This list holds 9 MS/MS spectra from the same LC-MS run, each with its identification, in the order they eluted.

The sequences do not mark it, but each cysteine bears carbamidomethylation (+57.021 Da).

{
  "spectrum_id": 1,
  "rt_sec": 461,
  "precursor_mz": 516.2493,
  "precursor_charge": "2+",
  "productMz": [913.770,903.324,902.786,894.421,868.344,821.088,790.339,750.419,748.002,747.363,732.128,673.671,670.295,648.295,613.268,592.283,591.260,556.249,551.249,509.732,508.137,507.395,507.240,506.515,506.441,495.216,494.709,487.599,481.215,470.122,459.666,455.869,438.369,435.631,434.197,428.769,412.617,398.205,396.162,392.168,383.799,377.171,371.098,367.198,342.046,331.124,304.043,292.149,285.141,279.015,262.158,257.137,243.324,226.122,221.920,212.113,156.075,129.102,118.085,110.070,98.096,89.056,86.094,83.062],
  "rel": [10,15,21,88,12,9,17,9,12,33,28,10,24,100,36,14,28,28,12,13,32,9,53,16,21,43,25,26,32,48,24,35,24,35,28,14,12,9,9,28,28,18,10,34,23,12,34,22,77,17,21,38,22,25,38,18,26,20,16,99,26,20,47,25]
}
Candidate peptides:
#1 HFVGDGGTNK | 99%
PTMs: none
Measured neutral mass: 1030.484 Da
Order not fixed by the main ion series: G4-D5, T8-K10
Peak identities:
110.070  imm(H)
129.102  y1-H2O
257.137  a2
331.124  internal-DGGT
377.171  b8-H2O^2
434.197  b9-H2O^2
507.240  prec-H2O^2
556.249  b5
613.268  b6
648.295  y7
670.295  b7
747.363  y8
868.344  b9-NH3
894.421  y9

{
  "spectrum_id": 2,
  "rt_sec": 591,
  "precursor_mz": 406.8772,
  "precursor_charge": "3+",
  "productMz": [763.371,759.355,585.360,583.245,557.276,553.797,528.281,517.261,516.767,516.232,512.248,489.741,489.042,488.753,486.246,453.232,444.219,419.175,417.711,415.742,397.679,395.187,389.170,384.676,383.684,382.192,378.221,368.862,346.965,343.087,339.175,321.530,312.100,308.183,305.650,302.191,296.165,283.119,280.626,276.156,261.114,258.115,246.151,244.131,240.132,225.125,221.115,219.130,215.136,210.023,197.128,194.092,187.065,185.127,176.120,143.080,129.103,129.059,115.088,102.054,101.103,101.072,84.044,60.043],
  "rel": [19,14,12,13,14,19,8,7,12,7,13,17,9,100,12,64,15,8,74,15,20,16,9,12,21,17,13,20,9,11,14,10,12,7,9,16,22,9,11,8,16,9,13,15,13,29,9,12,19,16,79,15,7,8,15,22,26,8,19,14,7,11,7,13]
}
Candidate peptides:
#1 EIAAATKEEEK | 95%
PTMs: none
Measured neutral mass: 1217.610 Da
Order not fixed by the main ion series: E1-I2, T6-E9, E10-K11
Peak identities:
84.044  imm(E-H2O)
102.054  a1
129.103  y1-H2O
215.136  a2
225.125  b2-H2O
244.131  internal-AAT
276.156  y2
296.165  b3-H2O
382.192  y6^2
417.711  y7^2
444.219  y8-H2O^2
453.232  y8^2
488.753  y9^2
516.232  y4-H2O
763.371  y6

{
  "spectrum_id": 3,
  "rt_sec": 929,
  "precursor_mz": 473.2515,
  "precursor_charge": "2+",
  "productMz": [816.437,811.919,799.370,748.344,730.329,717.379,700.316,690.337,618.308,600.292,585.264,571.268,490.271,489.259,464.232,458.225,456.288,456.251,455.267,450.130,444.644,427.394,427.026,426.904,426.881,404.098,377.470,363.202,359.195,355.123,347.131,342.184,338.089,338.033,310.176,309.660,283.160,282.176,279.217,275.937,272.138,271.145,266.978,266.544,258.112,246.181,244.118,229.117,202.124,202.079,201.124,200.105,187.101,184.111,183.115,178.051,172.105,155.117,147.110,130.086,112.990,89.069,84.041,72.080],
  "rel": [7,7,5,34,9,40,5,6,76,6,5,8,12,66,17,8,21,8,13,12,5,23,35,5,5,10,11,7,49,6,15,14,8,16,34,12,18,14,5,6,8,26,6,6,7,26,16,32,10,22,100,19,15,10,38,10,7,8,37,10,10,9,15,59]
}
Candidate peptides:
#1 EVVEQDVK | 99%
PTMs: none
Measured neutral mass: 944.488 Da
Order not fixed by the main ion series: Q5-D6
Peak identities:
72.080  imm(V)
130.086  y1-NH3
147.110  y1
201.124  a2
229.117  b2
246.181  y2
309.660  y5^2
310.176  b3-H2O
359.195  y6^2
489.259  y4
600.292  y5-H2O
618.308  y5
700.316  b6
717.379  y6
799.370  b7
816.437  y7

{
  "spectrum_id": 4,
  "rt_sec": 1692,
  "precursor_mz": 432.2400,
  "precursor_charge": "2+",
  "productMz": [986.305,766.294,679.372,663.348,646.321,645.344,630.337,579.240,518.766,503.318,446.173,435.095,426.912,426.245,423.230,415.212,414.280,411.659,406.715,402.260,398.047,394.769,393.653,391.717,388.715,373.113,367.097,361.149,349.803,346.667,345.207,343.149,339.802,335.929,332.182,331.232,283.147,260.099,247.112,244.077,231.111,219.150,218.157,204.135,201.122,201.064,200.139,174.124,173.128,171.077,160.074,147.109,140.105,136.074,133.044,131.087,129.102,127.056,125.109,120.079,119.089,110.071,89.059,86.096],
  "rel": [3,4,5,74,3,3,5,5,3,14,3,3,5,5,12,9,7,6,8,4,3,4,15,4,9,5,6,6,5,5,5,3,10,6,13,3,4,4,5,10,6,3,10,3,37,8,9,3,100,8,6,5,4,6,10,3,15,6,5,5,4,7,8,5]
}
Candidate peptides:
#1 SLCTAIAK | 90%
PTMs: only the fixed ones
Measured neutral mass: 862.465 Da
Order not fixed by the main ion series: T4-A5, A7-K8
Peak identities:
86.096  imm(L/I)
129.102  y1-H2O
133.044  imm(C(cam))
173.128  a2
200.139  y2-H2O
201.122  b2
331.232  y3
332.182  y6^2
343.149  b3-H2O
361.149  b3
388.715  y7^2
423.230  prec-H2O^2
503.318  y5
645.344  y6-H2O
646.321  b6
663.348  y6

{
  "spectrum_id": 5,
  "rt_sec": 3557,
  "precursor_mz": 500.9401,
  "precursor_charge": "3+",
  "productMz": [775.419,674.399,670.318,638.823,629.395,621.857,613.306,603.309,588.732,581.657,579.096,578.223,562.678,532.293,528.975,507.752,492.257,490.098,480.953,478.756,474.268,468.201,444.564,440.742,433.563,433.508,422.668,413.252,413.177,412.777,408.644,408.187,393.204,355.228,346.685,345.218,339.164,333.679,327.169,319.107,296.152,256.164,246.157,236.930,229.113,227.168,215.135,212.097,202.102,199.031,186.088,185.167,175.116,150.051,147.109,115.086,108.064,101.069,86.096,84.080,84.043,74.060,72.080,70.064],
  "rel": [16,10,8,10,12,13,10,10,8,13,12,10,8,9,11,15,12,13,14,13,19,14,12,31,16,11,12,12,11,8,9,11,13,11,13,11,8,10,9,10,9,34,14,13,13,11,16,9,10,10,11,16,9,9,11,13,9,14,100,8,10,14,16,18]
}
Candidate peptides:
#1 AAIVNSQTLEEVAR | 99%
PTMs: none
Measured neutral mass: 1499.798 Da
Order not fixed by the main ion series: A1-I3, N5-L9
Peak identities:
72.080  imm(V)
74.060  imm(T)
84.043  imm(E-H2O)
86.096  imm(L/I)
101.069  imm(Q)
115.086  a2
175.116  y1
246.157  y2
256.164  b3
345.218  y3
355.228  b4
474.268  y4
507.752  y9-H2O^2
603.309  y5

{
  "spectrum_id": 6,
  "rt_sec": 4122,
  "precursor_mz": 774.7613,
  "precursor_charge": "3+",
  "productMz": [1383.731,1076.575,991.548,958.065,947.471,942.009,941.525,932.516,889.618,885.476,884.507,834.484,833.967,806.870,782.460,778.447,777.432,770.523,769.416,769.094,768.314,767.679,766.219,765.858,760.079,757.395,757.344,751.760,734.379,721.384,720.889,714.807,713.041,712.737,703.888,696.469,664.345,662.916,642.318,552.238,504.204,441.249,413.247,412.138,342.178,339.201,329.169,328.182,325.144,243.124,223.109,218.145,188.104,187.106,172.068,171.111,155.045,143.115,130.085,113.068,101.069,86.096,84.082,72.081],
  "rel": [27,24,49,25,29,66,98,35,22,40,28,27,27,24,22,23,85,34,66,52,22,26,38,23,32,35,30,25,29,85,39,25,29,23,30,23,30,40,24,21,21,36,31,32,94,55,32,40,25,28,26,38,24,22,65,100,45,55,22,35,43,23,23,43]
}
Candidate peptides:
#1 AVGNVNTIIGPALVGKDPTEQTK | 90%
PTMs: none
Measured neutral mass: 2321.262 Da
Order not fixed by the main ion series: A1-V2, G3-N4, P11-K23
Peak identities:
72.081  imm(V)
84.082  imm(K-NH3)
86.096  imm(L/I)
130.085  y1-NH3
171.111  b2
339.201  internal-IGPA
342.178  b4
441.249  b5
720.889  y14^2
769.094  prec-NH3^3
769.416  b8
777.432  y15^2
833.967  y16^2
884.507  y17^2
932.516  y18-H2O^2
941.525  y18^2
1076.575  y21^2
1383.731  y13

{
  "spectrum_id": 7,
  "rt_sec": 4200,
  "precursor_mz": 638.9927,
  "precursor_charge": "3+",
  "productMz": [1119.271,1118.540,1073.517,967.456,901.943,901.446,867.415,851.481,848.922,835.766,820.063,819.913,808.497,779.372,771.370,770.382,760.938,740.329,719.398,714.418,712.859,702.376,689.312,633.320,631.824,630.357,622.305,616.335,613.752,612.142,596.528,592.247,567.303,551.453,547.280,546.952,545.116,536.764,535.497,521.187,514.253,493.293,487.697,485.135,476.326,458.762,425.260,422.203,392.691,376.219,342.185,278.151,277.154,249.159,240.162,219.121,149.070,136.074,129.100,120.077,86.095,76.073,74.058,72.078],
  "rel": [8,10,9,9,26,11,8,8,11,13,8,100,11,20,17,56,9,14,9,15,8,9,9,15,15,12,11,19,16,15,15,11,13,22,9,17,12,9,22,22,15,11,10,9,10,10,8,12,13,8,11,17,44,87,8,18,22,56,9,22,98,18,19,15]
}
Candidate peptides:
#1 LYVGNLHFNMTEAHLR | 90%
PTMs: none
Measured neutral mass: 1913.956 Da
Order not fixed by the main ion series: G4-N5, L6-H7, F8-A13, H14-R16
Peak identities:
72.078  imm(V)
86.095  imm(L/I)
136.074  imm(Y)
249.159  a2
277.154  b2
376.219  b3
425.260  y3
547.280  b5
633.320  prec-NH3^3
770.382  y13^2
819.913  y14^2
901.446  y15^2
1118.540  y9

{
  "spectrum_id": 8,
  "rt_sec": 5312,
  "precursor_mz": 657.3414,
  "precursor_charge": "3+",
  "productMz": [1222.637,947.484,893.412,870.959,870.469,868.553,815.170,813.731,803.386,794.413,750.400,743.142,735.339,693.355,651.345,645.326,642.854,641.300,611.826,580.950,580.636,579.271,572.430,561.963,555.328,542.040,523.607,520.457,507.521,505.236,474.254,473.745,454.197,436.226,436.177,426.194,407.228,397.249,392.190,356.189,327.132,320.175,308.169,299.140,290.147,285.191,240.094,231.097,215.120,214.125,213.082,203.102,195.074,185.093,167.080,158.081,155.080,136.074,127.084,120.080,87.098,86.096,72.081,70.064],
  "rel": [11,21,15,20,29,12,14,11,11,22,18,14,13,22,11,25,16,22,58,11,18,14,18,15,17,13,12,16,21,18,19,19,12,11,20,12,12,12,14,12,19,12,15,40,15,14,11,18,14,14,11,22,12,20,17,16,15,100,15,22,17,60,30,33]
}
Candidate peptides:
#1 ETGPSLYYIDYIASLHK | 90%
PTMs: none
Measured neutral mass: 1969.002 Da
Order not fixed by the main ion series: E1-T2, G3-L6, Y8-I9, D10-I12, A13-S14, L15-K17
Peak identities:
70.064  imm(P)
86.096  imm(L/I)
136.074  imm(Y)
203.102  a2
231.097  b2
397.249  y3
407.228  y7-H2O^2
454.197  b5-H2O
473.745  y8^2
555.328  y5
580.636  y15^3
611.826  y10^2
693.355  y11^2
870.469  y15^2
893.412  b8-H2O
1222.637  y10

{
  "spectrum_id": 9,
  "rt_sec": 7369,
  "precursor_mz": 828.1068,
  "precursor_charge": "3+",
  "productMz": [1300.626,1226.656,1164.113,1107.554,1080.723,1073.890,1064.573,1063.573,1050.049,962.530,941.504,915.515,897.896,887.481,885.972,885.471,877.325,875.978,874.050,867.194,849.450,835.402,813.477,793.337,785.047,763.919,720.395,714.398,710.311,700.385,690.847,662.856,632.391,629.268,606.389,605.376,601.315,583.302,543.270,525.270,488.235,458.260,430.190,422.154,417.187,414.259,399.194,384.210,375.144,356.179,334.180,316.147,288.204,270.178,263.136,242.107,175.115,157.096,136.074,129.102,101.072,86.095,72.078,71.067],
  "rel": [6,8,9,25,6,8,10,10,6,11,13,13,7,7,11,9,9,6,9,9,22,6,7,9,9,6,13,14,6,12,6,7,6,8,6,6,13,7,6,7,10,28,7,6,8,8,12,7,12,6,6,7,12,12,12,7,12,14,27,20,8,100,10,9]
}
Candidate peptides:
#1 ATSDLLLVQSDLYTLEDGFIIR | 99%
PTMs: none
Measured neutral mass: 2481.299 Da
Order not fixed by the main ion series: A1-D4, Q9-L12, G18-I20, I21-R22
Peak identities:
86.095  imm(L/I)
101.072  imm(Q)
136.074  imm(Y)
288.204  y2
375.144  b4
430.190  internal-VQSD
488.235  b5
583.302  b6-H2O
601.315  b6
605.376  y5
714.398  b7
720.395  y6
813.477  b8
849.450  y7
941.504  y16^2
962.530  y8
1063.573  y9
1064.573  y9 isotope
1226.656  y10

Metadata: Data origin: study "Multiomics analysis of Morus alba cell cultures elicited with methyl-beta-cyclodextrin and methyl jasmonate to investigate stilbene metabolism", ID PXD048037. The specimen is from Morus alba. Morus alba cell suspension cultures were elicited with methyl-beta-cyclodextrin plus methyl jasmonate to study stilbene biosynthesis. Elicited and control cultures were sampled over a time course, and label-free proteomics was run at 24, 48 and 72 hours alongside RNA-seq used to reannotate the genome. Experimental condition: material: suspension culture cells; extract: total protein, phenol extraction, tryptic digest. The sample was digested using trypsin. The instrument in this experiment was 6550 iFunnel Q-TOF LC/MS; ions were fragmented by CID.